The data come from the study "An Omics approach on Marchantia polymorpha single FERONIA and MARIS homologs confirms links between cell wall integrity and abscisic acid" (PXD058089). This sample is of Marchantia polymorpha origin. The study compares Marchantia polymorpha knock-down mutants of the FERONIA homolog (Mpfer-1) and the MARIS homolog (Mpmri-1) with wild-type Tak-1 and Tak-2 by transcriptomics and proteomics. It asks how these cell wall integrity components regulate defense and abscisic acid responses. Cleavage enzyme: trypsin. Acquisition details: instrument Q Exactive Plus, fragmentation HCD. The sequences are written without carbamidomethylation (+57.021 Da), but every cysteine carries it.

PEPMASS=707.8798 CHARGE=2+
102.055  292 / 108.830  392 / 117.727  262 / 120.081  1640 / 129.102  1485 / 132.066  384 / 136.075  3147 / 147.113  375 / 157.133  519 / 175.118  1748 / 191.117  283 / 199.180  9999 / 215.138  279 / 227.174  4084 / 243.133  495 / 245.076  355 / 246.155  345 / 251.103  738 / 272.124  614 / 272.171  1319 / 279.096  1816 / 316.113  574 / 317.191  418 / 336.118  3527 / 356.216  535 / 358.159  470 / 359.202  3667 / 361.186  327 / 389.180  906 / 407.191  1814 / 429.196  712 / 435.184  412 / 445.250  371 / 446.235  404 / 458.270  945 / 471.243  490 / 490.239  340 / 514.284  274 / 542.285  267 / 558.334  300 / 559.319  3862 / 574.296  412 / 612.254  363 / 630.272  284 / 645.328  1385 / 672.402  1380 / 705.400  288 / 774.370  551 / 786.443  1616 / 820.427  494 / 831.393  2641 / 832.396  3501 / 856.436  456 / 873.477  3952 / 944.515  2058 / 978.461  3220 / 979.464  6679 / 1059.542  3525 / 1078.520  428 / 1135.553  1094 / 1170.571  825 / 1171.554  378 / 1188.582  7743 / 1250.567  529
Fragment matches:
* 175.118 = y1 +R
* 272.171 = y2 +P
* 359.202 = y3 +S
* 458.270 = y4 +V
* 559.319 = y5 +T
* 672.402 = y6 +I
* 786.443 = y7 +N
* 873.477 = y8 +S
* 944.515 = y9 +A
* 1059.542 = y10 +D
* 1188.582 = y11 +E
* 227.174 = b2 +LI
* 356.216 = b3 +E
* 471.243 = b4 +D
* 542.285 = b5 +A
* 856.436 = b8 +SNI
* 1170.571 = y11-H2O
* 1171.554 = y11-NH3
* 199.180 = a2
* 514.284 = a5
* 215.138 = int IT
* 243.133 = int IE
* 245.076 = int ED
* 316.113 = int EDA
* 358.159 = int IED
* 429.196 = int IEDA
* 102.055 = Imm-E
Top hit: LIEDASNITVSPR, 99%
Modified residues: none | Elemental formula: C60H103N17O22 | Mass error: -0.9 ppm | Bonds covered: 11 of 12 | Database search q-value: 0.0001 | Residues whose order the peaks leave open: none
Probably mixed in: YDGVFGEAQEAAR, 2+, precursor 706.83. Ions: y2 246.155, b2 279.096, y3 317.191, b3 336.118, b4 435.184, y4 446.235, y5 574.296, y6 645.328, y7 774.370, y8 831.393, y9 978.461